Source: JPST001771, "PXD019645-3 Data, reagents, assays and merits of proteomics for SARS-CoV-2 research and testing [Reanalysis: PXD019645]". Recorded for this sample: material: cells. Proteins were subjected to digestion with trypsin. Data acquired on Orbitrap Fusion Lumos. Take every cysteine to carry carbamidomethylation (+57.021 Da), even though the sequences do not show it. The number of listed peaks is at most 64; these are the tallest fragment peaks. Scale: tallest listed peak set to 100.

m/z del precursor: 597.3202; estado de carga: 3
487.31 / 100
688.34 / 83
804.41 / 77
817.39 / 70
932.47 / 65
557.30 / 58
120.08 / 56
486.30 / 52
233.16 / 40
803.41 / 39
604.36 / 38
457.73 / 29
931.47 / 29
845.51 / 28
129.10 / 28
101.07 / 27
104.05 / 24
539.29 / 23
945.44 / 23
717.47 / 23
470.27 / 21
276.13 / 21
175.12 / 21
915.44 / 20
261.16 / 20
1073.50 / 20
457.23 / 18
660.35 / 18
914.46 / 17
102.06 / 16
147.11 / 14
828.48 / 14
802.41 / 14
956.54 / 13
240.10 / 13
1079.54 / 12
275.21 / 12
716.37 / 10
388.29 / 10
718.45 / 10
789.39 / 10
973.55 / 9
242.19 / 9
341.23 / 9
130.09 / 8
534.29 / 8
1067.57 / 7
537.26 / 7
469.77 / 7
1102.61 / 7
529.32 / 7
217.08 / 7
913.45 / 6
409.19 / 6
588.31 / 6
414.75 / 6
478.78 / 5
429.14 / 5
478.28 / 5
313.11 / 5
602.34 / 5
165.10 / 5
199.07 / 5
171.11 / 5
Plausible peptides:
  RAIESMEQQLSELKK: 0.99
Formula: C75H132N22O26S
Calculated monoisotopic mass: 1788.9404 Da
Share of listed intensity explained: 44%
Measured neutral mass: 1788.939 Da
Fragment assignments: 147.11 y1, 275.21 y2, 388.29 y3, 604.36 y5, 845.51 y7, 1102.61 y9, 341.23 b3, 470.27 b4, 557.30 b5, 688.34 b6, 817.39 b7, 409.19 b7++, 945.44 b8, 1073.50 b9, 537.26 b9++, 129.10 y1-H2O, 130.09 y1-NH3, 828.48 y7-NH3, 414.75 y7-NH3++, 956.54 y8-NH3, 478.28 y8-H2O++, 478.78 y8-NH3++, 539.29 b5-H2O, 660.35 a6, 789.39 a7, 101.07 imm. Q, 102.06 imm. E, 104.05 imm. M